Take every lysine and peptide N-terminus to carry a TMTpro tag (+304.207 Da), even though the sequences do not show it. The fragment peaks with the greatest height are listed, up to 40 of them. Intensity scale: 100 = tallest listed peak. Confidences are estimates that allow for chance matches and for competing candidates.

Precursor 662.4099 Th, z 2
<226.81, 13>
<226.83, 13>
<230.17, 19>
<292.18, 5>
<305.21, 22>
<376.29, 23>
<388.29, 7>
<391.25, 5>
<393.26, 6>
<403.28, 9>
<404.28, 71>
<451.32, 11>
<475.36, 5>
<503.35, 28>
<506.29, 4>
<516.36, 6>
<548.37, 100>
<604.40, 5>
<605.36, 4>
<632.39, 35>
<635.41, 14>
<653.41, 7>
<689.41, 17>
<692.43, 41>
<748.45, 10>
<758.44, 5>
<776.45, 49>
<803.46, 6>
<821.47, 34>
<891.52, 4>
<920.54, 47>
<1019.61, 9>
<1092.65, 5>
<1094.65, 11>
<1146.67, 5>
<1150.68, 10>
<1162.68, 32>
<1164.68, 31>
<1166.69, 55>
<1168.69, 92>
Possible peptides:
1) VVEGSPK: 99%
Modifications: only the fixed ones; Elemental formula: C47[13C]14H104N10[15N]4O17; Calculated mass: 1322.8055 Da; Mass error: -0.2 ppm; Share of listed intensity explained: 61%; Bonds covered: 6 of 6; Measured neutral mass: 1322.805 Da; Order not shown by the fragments: none
Marked peaks:
| m/z | ion |
|---|---|
| 305.21 | whole tag |
| 376.29 | a1 |
| 404.28 | b1 |
| 451.32 | y1 |
| 475.36 | a2 |
| 503.35 | b2 |
| 548.37 | y2 |
| 604.40 | a3 |
| 632.39 | b3 |
| 635.41 | y3 |
| 653.41 | parent-H2O²⁺ |
| 689.41 | b4 |
| 692.43 | y4 |
| 748.45 | a5 |
| 758.44 | b5-H2O |
| 776.45 | b5 |
| 803.46 | y5-H2O |
| 821.47 | y5 |
| 920.54 | y6 |

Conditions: Proteins were cut into peptides with trypsin. Tandem mass spectra were obtained on Orbitrap Fusion Lumos.